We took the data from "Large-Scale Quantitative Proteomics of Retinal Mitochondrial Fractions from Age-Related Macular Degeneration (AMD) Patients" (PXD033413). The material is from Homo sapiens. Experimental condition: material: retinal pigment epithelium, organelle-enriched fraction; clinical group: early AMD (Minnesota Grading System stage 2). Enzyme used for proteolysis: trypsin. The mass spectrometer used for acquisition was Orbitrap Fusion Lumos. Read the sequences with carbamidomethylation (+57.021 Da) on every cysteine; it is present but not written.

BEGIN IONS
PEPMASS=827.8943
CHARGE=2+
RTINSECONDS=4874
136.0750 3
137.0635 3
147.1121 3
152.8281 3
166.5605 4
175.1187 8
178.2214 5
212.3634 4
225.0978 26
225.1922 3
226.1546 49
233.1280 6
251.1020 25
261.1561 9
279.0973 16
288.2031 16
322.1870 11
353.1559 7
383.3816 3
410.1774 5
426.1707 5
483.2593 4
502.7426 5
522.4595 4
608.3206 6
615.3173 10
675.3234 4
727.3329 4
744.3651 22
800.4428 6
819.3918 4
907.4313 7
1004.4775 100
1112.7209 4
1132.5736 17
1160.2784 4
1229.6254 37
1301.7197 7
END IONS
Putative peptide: DYFPKPYPNSEAAR - 99%
Molecular formula: C76H107N19O23
Calculated monoisotopic mass: 1653.7787 Da
Bond coverage: 7 of 13
Source protein: Cytochrome c1, heme protein, mitochondrial (CYC1, P08574)
Neutral mass: 1653.774 Da
Peptide ends: one end was not made by the enzyme
Residues whose order the peaks leave open: D1-Y2, P8-A13
Fragment ions: 1004.4775 [y9], 226.1546 [internal PK], 1229.6254 [y11], 251.1020 [a2], 744.3651 [y7], 1132.5736 [y10], 279.0973 [b2], 615.3173 [y11++], 175.1187 [y1], 907.4313 [y8], 502.7426 [y9++], 727.3329 [y7-NH3], 136.0750 [imm(Y)]